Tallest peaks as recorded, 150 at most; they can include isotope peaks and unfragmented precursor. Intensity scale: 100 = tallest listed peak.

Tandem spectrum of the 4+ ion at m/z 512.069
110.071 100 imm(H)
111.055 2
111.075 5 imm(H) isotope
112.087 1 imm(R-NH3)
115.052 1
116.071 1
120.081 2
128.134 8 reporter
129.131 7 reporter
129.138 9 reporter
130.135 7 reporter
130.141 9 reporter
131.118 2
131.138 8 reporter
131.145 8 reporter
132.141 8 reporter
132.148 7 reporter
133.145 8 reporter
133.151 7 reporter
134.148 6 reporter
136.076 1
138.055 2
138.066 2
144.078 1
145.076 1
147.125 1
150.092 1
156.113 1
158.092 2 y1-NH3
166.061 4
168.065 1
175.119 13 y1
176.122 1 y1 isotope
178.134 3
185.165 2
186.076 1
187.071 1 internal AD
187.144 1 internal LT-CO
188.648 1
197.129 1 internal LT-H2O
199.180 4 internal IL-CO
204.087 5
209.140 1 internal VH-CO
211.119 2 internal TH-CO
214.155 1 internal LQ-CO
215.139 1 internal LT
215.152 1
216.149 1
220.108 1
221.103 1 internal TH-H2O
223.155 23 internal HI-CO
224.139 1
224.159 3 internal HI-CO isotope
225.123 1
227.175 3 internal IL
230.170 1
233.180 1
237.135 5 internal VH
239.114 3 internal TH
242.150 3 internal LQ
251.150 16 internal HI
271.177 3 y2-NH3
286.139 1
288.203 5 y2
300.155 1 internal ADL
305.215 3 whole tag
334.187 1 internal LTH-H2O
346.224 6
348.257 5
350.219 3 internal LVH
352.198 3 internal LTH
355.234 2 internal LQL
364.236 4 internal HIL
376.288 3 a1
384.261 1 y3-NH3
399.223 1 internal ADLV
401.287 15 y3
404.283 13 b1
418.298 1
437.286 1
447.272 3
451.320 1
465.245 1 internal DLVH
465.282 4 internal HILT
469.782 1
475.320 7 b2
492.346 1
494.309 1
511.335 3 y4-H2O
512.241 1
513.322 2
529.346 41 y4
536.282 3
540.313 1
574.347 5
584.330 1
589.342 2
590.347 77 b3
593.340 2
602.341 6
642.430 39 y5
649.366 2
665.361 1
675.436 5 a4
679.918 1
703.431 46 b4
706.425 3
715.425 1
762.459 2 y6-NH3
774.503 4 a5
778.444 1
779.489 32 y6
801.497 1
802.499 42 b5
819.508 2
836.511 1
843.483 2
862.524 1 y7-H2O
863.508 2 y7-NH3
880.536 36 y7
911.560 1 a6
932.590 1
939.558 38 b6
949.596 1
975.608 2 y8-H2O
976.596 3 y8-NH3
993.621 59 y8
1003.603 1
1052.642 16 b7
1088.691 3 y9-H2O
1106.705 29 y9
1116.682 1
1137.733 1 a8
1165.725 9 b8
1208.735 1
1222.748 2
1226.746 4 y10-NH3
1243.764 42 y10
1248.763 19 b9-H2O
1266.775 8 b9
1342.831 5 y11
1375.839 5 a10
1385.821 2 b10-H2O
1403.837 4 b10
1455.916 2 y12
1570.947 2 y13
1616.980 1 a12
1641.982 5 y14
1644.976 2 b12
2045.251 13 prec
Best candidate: (+304.21)-VADLVHILTHLQLLR, probability 99%
PTMs: a TMTpro tag on the N-terminus | Chemical formula: C88[13C]7H162N24[15N]2O23 | Share of listed intensity explained: 90% | Cleavages seen: 14 of 14 | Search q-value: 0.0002 | From protein: Interleukin-1 receptor-associated kinase 1 (Irak1, A0A0G2JYX9) | Protein positions: 80-94 | Taxon: Rattus norvegicus | Measured neutral mass: 2044.247 Da

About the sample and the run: Sample origin: Rattus norvegicus. Recorded for this sample: material: hippocampus; time: aged (70 weeks old at start); tmt mix: ethanol gavage and water gavage rats; fraction: 10. Digestion was done with trypsin. Instrument | Q Exactive HF.